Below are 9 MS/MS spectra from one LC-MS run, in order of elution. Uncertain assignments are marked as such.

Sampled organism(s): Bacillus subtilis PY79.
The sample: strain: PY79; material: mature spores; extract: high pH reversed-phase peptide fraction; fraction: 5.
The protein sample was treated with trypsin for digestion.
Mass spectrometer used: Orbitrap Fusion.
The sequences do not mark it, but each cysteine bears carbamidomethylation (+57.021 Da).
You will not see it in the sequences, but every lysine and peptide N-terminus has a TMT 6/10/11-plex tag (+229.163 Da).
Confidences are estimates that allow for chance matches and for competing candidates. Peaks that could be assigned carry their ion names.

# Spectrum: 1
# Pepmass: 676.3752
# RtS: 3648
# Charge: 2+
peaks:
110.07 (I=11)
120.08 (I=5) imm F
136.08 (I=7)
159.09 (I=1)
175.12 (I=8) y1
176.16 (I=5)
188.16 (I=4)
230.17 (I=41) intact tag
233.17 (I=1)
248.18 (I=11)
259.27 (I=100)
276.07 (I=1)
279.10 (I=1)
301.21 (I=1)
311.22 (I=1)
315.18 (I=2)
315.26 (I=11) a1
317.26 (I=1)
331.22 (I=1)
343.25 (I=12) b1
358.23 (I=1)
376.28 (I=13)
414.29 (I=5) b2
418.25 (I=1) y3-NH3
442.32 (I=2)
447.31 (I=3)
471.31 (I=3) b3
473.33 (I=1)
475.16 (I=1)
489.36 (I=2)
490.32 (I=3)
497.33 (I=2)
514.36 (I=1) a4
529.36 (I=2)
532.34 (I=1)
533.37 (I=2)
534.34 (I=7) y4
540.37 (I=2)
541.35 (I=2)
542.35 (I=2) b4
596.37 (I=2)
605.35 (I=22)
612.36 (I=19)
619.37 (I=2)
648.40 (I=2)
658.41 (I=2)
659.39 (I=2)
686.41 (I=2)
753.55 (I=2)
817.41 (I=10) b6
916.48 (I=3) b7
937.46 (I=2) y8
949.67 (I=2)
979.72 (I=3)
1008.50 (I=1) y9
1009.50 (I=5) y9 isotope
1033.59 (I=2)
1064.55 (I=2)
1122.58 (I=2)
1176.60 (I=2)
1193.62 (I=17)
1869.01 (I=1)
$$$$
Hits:
1. IAGACDVFIR selected as M+1, probability 99%
Monoisotopic mass: 1349.7328 Da; Precursor neutral mass: 1350.736 Da (M+1 peak)

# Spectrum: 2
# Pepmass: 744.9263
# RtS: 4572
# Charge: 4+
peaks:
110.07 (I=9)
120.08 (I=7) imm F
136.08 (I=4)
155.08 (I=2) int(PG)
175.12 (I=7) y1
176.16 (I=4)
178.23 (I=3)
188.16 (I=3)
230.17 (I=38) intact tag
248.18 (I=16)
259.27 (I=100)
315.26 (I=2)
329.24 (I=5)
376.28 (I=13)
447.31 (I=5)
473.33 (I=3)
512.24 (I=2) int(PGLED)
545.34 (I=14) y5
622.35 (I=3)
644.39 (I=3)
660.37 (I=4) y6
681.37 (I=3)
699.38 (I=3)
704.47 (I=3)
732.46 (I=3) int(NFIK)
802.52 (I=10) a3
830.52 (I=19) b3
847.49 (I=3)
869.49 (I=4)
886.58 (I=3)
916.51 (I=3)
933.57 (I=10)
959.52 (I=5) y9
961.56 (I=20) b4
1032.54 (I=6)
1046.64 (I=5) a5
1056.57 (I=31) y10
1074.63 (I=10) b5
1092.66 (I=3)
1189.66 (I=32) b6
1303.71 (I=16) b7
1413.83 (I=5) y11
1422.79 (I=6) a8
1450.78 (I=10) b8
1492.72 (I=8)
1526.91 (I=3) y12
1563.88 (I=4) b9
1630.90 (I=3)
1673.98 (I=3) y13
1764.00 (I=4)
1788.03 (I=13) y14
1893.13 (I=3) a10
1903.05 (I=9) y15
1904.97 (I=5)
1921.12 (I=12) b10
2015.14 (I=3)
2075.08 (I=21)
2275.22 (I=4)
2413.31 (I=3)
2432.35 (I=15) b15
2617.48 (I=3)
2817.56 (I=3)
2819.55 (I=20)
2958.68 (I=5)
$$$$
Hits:
1. KNEMIN[+0.9840]NFIKPGLEDLAVSR, probability 95%
Monoisotopic mass: 2975.6723 Da; Mass error: +1.3 ppm; Precursor neutral mass: 2975.676 Da

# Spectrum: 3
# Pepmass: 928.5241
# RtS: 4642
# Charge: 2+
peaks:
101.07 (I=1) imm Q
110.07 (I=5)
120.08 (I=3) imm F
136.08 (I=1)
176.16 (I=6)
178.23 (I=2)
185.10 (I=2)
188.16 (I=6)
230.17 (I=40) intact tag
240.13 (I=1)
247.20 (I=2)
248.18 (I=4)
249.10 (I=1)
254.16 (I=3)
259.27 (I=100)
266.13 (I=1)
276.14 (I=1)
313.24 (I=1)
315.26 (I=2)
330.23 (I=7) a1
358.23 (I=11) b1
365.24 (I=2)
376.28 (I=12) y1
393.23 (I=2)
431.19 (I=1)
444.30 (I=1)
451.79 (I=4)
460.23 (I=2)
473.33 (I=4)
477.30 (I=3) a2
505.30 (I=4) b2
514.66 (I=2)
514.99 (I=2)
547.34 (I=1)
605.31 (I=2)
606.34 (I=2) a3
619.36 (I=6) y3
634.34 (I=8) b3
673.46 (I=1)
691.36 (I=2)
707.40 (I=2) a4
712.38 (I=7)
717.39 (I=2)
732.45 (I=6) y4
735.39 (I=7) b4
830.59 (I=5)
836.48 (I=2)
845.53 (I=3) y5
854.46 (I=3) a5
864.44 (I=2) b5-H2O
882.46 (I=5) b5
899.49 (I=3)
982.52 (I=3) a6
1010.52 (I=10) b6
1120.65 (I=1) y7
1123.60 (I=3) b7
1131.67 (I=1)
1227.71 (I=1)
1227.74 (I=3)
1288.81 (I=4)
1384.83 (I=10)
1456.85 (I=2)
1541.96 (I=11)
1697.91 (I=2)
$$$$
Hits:
1. QFETFQILNEK selected as M+1, probability 99%
Monoisotopic mass: 1854.0293 Da; Precursor neutral mass: 1855.034 Da (M+1 peak)

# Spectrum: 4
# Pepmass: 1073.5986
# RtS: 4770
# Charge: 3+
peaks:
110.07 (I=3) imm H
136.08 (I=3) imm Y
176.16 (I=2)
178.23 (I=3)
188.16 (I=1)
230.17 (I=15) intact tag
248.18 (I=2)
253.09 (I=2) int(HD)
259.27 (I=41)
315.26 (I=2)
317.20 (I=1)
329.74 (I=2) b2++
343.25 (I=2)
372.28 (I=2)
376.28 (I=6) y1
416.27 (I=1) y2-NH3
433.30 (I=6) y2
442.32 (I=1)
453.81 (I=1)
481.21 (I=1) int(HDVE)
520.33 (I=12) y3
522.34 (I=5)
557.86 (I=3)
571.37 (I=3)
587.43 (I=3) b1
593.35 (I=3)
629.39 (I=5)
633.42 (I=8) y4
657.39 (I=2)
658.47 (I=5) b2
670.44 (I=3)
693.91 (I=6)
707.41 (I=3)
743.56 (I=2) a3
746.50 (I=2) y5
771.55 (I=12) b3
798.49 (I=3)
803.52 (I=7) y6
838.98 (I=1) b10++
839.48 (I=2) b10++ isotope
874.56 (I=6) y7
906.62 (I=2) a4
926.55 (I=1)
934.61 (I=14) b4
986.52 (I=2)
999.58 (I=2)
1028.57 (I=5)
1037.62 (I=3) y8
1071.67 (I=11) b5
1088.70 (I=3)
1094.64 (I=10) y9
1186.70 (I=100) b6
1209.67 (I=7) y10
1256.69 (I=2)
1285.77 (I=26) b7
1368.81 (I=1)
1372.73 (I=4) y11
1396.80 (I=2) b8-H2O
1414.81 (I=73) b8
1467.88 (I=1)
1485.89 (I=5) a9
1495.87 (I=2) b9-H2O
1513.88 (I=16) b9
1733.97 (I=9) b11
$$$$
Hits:
1. KAIYHDVEVYGIYN[+0.9840]GYAGLISGK, probability 90%
Monoisotopic mass: 3217.7632 Da; Mass error: +3.3 ppm; Precursor neutral mass: 3217.774 Da

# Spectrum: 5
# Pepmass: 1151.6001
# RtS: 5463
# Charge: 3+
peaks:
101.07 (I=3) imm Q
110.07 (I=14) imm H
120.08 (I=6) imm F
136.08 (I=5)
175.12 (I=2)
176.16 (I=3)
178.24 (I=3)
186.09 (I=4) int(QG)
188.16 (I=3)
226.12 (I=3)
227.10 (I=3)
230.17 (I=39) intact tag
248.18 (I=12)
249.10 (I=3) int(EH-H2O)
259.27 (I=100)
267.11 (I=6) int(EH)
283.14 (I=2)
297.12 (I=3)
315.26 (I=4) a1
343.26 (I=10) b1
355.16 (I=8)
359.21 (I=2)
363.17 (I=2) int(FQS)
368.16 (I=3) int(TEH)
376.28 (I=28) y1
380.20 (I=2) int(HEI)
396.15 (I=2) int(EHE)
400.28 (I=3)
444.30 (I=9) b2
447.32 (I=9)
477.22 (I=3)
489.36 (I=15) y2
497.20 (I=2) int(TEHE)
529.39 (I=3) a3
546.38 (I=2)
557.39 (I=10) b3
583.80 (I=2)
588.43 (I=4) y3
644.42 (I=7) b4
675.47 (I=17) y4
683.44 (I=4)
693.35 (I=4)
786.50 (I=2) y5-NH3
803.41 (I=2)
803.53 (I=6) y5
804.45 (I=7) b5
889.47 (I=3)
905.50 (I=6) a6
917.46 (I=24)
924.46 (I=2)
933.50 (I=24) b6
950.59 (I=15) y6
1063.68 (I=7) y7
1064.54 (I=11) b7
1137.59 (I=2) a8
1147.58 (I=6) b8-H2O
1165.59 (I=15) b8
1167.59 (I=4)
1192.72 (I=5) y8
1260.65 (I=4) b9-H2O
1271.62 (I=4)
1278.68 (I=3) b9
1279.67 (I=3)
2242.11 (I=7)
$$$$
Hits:
1. LTLSCEMTIN[+0.9840]SQGQVTEHEIFQSVIK selected as M+1, probability 55%
2. LTLSCEMTINSQ[+0.9840]GQVTEHEIFQSVIK selected as M+1, probability 30%
Precursor neutral mass: 3451.778 Da (M+1 peak)

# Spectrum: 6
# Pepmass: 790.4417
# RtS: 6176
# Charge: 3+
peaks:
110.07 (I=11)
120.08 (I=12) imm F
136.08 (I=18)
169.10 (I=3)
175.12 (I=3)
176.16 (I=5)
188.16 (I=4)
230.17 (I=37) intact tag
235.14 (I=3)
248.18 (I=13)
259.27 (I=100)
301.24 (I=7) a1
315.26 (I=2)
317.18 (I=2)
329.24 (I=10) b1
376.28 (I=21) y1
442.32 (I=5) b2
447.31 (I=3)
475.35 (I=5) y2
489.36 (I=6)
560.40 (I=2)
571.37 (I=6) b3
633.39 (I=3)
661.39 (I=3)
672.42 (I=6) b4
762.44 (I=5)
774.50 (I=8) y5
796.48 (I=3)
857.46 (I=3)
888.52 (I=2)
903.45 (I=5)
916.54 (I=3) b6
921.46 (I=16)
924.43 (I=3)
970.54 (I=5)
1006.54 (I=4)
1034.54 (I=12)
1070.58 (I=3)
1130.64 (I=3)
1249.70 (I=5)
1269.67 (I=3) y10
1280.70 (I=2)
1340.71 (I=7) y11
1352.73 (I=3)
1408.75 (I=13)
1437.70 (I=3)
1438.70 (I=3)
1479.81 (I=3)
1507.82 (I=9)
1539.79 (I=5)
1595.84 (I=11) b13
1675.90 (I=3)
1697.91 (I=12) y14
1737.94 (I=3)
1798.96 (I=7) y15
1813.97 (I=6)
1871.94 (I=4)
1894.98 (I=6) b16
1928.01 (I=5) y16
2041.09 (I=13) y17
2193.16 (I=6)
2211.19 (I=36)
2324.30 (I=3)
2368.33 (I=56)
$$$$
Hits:
1. VIETPFIAGVAMDGIEVK plus a sodium ion in place of a proton (+21.982 Da), site not determined, probability 90%
Precursor neutral mass: 2368.303 Da

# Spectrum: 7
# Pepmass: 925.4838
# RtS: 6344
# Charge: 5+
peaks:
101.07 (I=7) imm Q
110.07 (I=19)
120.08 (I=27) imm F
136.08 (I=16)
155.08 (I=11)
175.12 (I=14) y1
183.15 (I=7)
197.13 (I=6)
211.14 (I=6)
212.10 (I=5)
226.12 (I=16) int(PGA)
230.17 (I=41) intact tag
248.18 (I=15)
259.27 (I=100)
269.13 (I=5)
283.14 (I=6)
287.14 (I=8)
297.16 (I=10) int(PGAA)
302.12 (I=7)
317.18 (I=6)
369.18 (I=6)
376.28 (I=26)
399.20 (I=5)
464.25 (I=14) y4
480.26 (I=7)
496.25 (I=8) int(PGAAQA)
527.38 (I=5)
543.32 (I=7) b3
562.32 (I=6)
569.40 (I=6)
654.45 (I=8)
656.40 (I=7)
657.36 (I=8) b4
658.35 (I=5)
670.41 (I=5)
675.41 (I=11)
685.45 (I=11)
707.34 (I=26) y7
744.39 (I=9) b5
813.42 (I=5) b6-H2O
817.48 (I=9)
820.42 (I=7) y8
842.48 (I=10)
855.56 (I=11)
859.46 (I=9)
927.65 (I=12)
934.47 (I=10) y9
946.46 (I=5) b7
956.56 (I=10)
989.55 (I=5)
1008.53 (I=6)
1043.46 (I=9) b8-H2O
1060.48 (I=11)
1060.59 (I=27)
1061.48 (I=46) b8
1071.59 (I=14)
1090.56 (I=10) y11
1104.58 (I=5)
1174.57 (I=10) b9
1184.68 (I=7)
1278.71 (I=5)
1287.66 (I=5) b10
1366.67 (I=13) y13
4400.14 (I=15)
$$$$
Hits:
1. ANQNSSN[+0.9840]DLLVPGAAQAIDQM[+15.9949]KLEIASEFGVNLGADTTSR selected as M+2, probability 90%
Monoisotopic mass: 4620.3383 Da; Precursor neutral mass: 4622.383 Da (M+2 peak)

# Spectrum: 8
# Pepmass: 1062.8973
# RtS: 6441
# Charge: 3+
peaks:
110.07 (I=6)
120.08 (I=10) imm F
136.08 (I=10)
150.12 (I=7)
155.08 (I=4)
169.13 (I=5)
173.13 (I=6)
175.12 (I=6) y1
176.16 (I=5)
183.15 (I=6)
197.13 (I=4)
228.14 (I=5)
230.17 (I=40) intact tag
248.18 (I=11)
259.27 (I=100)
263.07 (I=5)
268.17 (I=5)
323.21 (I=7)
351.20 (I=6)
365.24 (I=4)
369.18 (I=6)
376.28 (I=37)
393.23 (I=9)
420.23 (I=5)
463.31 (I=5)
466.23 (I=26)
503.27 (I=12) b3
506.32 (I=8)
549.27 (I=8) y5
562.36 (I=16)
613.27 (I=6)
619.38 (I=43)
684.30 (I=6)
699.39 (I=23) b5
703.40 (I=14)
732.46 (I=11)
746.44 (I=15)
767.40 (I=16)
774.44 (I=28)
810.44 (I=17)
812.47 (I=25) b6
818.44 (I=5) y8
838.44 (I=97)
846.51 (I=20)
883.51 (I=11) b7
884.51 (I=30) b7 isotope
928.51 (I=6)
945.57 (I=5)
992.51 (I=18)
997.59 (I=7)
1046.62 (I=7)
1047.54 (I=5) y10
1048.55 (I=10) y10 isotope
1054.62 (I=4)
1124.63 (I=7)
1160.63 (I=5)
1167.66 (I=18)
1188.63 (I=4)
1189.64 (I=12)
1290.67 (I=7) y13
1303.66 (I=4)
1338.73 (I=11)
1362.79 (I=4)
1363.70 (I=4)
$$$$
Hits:
1. SGEPVIAIGN[+0.9840]PLGLEFAGSVTQGVISGTER selected as M+1, probability 65%
2. SGEPVIAIGNPLGLEFAGSVTQ[+0.9840]GVISGTER selected as M+1, probability 15%
Precursor neutral mass: 3185.670 Da (M+1 peak)

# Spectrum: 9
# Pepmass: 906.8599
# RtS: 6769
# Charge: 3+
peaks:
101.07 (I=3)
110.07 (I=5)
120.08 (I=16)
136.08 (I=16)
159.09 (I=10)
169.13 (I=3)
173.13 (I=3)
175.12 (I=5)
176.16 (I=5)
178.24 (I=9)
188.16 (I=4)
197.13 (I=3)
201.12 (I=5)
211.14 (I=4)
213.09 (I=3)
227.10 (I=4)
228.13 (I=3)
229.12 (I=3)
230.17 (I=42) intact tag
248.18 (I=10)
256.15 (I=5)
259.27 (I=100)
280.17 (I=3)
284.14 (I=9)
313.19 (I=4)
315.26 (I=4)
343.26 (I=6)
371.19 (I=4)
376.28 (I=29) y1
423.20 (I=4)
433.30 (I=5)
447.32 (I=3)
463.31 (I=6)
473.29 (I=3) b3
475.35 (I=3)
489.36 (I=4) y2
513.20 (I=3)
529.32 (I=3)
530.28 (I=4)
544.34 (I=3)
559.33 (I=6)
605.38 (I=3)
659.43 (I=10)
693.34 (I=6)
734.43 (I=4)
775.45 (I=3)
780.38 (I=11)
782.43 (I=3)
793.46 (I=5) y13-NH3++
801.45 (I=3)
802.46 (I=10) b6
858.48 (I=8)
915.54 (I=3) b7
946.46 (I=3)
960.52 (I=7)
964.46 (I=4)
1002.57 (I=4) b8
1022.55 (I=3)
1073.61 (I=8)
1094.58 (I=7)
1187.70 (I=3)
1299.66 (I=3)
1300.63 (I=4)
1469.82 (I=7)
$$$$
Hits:
1. VSGITDLSLN[+0.9840]SIDVLAGIETLK selected as M+1, probability 50%
2. VSGITDLSLNSIDVLAGIETLK selected as M+2, probability 10%
Either deamidation, or the instrument picked a heavier isotope.
Precursor neutral mass: 2717.558 Da (M+1 peak)